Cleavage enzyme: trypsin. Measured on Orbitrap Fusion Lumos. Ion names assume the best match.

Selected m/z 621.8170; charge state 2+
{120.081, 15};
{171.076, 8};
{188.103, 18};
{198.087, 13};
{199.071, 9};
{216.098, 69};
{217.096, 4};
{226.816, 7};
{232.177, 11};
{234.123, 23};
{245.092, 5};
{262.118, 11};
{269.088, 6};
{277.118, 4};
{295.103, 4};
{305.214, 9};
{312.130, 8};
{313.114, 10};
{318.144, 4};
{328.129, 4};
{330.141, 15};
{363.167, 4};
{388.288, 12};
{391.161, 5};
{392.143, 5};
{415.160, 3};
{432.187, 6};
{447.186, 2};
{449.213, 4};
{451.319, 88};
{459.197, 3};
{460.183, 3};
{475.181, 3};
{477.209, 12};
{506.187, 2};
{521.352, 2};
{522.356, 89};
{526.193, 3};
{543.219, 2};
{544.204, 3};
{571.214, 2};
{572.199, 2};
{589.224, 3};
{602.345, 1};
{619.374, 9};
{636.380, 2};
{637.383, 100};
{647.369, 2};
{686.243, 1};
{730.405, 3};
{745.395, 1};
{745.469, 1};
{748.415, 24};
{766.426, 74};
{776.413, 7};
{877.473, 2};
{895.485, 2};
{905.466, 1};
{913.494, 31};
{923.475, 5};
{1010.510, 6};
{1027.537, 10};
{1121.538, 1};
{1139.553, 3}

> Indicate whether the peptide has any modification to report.
Yes. On the peptide: a TMTpro tag on K8.

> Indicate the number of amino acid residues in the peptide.
Length: 8 residues.

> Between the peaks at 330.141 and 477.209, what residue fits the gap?
It works out to 147.068, which fits phenylalanine (F) (residue mass 147.068).

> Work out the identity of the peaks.
y1 +K[TMTpro]	451.319
y2 +A	522.356
y3 +D	637.383
y4 +E	766.426
y5 +F	913.494
y6 +N	1027.537
b2 +NT	216.098
b3 +N	330.141
b4 +F	477.209
y3-H2O	619.374
y4-H2O	748.415
y5-H2O	895.485
y6-NH3	1010.510
b2-H2O	198.087
b2-NH3	199.071
b3-H2O	312.130
b3-NH3	313.114
b4-H2O	459.197
b4-NH3	460.183
b5-NH3	589.224
a2	188.103
a4	449.213
internal-NF-CO	234.123
internal-NF	262.118
internal-FE	277.118
internal-TNF	363.167
internal-NFE	391.161
internal-FED	392.143
internal-NFED	506.187
immonium F	120.081
tag ion	305.214

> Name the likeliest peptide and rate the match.
NTNFEDAK[TMTpro]
Estimated confidence: very high, 99%